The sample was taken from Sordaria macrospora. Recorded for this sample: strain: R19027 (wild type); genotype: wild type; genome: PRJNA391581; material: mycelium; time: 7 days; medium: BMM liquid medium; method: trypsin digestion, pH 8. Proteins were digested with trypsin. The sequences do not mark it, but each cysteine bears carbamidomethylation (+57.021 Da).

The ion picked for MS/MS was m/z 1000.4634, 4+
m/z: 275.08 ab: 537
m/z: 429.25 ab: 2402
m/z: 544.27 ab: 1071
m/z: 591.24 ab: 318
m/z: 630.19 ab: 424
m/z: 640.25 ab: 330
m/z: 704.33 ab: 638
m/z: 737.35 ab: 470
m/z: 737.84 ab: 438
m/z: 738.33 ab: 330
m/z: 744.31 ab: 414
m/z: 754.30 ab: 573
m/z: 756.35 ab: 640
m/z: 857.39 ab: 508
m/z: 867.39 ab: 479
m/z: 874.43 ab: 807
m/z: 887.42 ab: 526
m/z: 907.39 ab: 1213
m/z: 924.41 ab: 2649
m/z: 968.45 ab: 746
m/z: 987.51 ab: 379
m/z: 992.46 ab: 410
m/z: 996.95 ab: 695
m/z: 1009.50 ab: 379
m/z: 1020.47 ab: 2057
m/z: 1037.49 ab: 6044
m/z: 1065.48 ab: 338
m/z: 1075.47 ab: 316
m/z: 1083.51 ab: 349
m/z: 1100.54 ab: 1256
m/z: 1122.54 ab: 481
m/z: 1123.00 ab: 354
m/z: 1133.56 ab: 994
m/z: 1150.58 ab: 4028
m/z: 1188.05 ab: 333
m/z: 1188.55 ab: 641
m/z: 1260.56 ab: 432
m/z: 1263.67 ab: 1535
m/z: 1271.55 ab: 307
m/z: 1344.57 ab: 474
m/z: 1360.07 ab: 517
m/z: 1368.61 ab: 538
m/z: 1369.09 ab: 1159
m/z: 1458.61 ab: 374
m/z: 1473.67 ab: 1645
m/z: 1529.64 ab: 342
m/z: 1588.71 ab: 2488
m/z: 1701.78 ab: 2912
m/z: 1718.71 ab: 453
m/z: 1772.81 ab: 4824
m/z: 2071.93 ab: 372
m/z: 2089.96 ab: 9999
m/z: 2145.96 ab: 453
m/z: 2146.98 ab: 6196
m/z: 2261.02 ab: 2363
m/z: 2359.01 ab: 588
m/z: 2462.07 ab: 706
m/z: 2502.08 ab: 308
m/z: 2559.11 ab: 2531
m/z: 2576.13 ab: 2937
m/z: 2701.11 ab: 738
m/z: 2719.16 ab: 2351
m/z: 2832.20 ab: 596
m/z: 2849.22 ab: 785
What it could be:
1) YPYSENLGILICGGSNNGPGYALDNCVSTRPDDANPK (prob. 0.98)
Modifications: only the fixed ones; Formula: C170H260N48O60S2; Theoretical neutral mass: 3997.8211 Da; Species: Sordaria macrospora
Marked peaks: 429.25 is y4; 544.27 is y5; 756.35 is y7; 1100.54 is y10; 1473.67 is y13; 737.35 is y13^2; 1588.71 is y14; 1701.78 is y15; 1772.81 is y16; 968.45 is y17^2; 996.95 is y18^2; 2089.96 is y19; 2146.98 is y20; 2261.02 is y21; 1188.05 is y22^2; 2462.07 is y23; 2576.13 is y25; 1368.61 is y26^2; 2849.22 is y27; 640.25 is b5; 754.30 is b6; 867.39 is b7; 924.41 is b8; 1037.49 is b9; 1150.58 is b10; 1263.67 is b11; 738.33 is y7-H2O; 1083.51 is y10-NH3; 2071.93 is y19-H2O; 1065.48 is y20-NH3^2; 2502.08 is y24-NH3; 2559.11 is y25-NH3; 2719.16 is y26-NH3; 1360.07 is y26-NH3^2; 2832.20 is y27-NH3; 907.39 is b8-NH3; 1020.47 is b9-NH3; 1133.56 is b10-NH3; 1009.50 is a9; 275.08 is internal NC; 591.24 is internal PYSEN; 704.33 is internal PYSENL; 1188.55 is y22^2 M+1